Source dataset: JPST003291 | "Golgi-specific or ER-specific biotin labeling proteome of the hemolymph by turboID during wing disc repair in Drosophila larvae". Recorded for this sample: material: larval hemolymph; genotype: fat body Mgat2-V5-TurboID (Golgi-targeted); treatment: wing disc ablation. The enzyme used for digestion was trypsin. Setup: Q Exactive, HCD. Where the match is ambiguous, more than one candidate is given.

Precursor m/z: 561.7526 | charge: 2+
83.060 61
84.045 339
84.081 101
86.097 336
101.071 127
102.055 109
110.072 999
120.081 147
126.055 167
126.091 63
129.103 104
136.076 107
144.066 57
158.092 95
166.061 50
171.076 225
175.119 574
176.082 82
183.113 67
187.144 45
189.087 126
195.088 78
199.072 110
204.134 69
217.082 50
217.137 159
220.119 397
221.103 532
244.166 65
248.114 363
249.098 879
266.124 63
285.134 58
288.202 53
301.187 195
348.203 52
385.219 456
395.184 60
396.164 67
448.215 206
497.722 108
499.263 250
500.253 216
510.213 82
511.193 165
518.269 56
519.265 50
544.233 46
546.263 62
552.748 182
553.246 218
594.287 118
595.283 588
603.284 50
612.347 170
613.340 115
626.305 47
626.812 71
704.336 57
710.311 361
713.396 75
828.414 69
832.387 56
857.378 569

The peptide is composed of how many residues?
The peptide has 9 residues.

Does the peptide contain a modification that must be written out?
No, there is none to report.

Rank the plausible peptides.
  QHFDFGTDR: secure

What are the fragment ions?
y_1 (175.12) | y_4 (448.22) | y_5 (595.28) | y_6 (710.31) | y_7 (857.38) | y_8 2+ (497.72) | b_2 (266.12) | y_1-NH3 (158.09) | b_2-H2O (248.11) | b_2-NH3 (249.10) | b_3-H2O (395.18) | b_3-NH3 (396.16) | b_4-H2O (510.21) | b_4-NH3 (511.19) | a_1 (101.07) | p-H2O 2+ (552.75) | internal TD-CO (189.09) | internal TD-H2O (199.07) | internal TD (217.08) | internal HF (285.13) | immonium Q-NH3 (84.05) | immonium H (110.07) | immonium F (120.08) | p-H2O 2+ M+1 (553.25)

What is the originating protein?
Apolipophorins (apolpp, Q9V496), residues 2005 to 2013.

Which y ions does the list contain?
y1, y4, y5, y6, y7 and y8.